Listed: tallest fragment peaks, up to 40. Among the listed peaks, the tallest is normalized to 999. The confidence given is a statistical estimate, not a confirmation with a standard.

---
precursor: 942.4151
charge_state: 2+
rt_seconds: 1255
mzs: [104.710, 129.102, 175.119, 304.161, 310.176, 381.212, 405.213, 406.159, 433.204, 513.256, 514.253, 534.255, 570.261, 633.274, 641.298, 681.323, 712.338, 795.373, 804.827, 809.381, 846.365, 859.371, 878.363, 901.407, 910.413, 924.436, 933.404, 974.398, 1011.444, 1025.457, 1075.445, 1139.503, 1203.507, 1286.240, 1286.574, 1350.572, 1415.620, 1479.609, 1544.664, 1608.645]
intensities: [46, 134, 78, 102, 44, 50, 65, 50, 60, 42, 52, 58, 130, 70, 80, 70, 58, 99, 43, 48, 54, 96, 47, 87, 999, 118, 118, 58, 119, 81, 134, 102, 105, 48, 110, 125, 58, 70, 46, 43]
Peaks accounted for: 175.119: y1, 304.161: y2, 433.204: y3, 570.261: y4, 641.298: y5, 712.338: y6, 859.371: y7, 974.398: y8, 1075.445: y9, 1203.507: y10, 1350.572: y11, 1479.609: y12, 1608.645: y13, 804.827: y13^2, 878.363: y14^2, 405.213: b3, 534.255: b4, 681.323: b5, 809.381: b6, 1025.457: b8, 795.373: y7-CH4SO, 1011.444: y9-CH4SO, 1139.503: y10-CH4SO, 1286.574: y11-CH4SO, 1415.620: y12-CH4SO, 1544.664: y13-CH4SO, 846.365: y14-CH4SO^2, 910.413: p-CH4SO^2, 933.404: p-H2O^2, 406.159: internal FEE
First choice: KFEEFQTDM[+15.9949]AAHEER - confident, 99%
Modifications: oxidation on M9; Elemental formula: C80H118N22O29S; Precursor error: +0.0 ppm; Backbone bonds with an ion: 14 of 14; Protein: Spectrin alpha chain, non-erythrocytic 1 (SPTAN1, Q13813); Residues: 190-204; Precursor neutral mass: 1882.816 Da

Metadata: Organism of origin: Homo sapiens. Sample details: material: right atrium biopsy; clinical group: mitral valve regurgitation; fraction: 11. Protease used: trypsin. Setup: Q Exactive, HCD.